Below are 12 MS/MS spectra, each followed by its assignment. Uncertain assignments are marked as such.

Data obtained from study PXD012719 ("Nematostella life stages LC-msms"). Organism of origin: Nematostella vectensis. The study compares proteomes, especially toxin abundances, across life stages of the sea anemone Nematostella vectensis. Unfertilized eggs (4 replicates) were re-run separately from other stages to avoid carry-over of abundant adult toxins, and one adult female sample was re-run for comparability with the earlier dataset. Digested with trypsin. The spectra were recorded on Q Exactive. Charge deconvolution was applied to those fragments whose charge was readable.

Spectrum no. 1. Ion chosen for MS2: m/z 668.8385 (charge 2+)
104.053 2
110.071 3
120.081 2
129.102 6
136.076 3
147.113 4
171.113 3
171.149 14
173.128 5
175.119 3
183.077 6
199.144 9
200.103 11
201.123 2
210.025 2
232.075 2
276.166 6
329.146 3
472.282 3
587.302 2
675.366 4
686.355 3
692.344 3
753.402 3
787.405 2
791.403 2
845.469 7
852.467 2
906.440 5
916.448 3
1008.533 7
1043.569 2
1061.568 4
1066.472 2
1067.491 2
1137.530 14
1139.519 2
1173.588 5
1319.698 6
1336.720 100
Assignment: unassigned

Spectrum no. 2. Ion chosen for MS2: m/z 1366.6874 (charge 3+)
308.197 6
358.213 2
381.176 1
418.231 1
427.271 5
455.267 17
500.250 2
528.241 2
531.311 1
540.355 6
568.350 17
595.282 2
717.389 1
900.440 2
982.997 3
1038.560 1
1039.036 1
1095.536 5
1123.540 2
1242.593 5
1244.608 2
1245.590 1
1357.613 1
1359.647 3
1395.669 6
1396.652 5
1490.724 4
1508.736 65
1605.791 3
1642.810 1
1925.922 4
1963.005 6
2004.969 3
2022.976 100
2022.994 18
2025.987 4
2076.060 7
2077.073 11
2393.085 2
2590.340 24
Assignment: DDNLLMLVHSQELPPIFIPPDAFGTTLYNEWLAEAK
Certainty: high, 90%
Order not shown by the fragments: D1-E12, P15-F17, P20-A22, F23-L27, Y28-E30, A33-K36
Peak assignments: 308.20 = int LPP, 358.21 = int LLM, 381.18 = int PPDA, 418.23 = y4, 455.27 = int PPIF, 500.25 = int EWLA, 528.24 = int PPDAF, 531.31 = y5, 568.35 = int PPIFI, 717.39 = y6, 1038.56 = b18^2, 1123.54 = y9, 1395.67 = b12, 1490.72 = b13-18, 1508.74 = b13, 1605.79 = b14, 1642.81 = y14, 1925.92 = y17, 1963.01 = b17, 2004.97 = y18-18, 2022.98 = y18, 2076.06 = b18, 2077.07 = b18 M+1, 2590.34 = y23

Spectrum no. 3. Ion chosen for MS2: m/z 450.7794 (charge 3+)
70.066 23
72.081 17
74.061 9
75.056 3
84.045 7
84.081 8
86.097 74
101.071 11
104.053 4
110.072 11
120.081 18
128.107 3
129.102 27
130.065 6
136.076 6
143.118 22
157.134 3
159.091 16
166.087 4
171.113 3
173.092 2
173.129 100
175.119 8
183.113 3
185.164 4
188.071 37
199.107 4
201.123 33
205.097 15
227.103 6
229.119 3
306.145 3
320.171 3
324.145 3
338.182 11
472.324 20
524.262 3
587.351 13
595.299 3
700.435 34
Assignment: no confident match

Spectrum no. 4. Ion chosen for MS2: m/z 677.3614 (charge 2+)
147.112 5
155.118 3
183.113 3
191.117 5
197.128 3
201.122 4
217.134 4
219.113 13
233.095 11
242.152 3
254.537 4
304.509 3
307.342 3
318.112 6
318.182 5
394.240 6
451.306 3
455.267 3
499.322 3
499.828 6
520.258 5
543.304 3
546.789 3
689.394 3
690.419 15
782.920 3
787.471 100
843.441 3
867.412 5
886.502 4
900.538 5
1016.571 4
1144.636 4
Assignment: unidentified

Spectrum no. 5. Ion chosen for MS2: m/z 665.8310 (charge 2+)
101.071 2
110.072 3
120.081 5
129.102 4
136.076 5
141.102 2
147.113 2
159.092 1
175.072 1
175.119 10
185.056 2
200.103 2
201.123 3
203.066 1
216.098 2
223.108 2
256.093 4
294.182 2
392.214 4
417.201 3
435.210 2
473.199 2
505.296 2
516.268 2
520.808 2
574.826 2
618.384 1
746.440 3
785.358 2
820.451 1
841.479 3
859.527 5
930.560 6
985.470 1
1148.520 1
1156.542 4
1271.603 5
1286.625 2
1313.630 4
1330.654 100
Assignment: not identified

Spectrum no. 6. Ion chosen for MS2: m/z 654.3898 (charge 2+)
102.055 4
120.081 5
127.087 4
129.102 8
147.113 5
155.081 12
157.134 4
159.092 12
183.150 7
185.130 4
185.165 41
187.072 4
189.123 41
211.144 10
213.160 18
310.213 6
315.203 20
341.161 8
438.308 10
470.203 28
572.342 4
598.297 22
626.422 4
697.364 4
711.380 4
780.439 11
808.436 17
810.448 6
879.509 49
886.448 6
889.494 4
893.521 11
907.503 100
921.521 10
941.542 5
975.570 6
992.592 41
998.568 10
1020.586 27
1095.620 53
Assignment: no peptide assigned

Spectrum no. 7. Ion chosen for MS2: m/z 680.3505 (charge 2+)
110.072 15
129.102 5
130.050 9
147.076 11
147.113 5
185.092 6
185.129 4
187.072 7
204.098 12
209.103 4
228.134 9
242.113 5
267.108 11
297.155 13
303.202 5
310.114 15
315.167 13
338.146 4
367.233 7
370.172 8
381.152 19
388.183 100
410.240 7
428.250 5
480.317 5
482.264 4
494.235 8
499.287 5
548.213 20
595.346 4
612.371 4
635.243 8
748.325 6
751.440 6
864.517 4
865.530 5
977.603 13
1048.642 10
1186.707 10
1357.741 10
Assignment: unknown

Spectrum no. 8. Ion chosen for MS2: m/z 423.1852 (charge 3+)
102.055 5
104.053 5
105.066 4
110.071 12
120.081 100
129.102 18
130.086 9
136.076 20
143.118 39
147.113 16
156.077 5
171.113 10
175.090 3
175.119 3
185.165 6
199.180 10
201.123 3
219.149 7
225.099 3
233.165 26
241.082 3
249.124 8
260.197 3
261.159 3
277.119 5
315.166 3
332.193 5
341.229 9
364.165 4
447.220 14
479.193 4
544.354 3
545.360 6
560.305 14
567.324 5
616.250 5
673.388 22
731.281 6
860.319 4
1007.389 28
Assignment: no confident match

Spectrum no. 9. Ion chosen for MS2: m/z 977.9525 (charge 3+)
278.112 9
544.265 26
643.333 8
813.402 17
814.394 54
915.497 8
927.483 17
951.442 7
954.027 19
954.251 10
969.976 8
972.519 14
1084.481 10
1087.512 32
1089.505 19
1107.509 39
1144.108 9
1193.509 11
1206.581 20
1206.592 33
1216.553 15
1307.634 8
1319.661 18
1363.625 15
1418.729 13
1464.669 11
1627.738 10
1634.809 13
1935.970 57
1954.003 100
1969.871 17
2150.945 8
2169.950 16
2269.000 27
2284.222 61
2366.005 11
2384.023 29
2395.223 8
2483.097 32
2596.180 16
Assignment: no peptide assigned

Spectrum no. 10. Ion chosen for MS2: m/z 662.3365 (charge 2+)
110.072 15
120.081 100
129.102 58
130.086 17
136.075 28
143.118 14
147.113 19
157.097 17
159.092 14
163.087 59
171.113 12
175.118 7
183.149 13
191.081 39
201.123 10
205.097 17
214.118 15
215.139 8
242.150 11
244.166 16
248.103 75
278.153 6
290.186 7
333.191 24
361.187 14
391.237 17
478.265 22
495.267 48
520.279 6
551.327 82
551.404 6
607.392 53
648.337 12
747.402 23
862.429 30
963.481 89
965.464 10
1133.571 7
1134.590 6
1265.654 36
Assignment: no peptide assigned

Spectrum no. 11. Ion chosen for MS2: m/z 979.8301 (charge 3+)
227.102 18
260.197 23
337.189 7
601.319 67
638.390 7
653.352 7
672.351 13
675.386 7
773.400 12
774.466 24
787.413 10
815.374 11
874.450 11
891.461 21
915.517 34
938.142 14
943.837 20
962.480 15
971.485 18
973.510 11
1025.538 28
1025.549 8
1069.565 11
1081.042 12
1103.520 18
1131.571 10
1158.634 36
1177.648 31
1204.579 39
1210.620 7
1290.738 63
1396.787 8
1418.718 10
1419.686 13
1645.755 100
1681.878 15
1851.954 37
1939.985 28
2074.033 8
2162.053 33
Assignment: no peptide assigned

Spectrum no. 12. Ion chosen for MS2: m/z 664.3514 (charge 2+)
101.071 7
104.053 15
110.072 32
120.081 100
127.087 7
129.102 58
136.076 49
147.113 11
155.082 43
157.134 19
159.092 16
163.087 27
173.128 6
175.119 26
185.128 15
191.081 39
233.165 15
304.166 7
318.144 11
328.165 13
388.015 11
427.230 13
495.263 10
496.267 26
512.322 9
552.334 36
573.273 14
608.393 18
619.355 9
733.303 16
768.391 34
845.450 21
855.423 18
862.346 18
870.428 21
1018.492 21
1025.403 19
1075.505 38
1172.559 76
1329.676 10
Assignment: not identified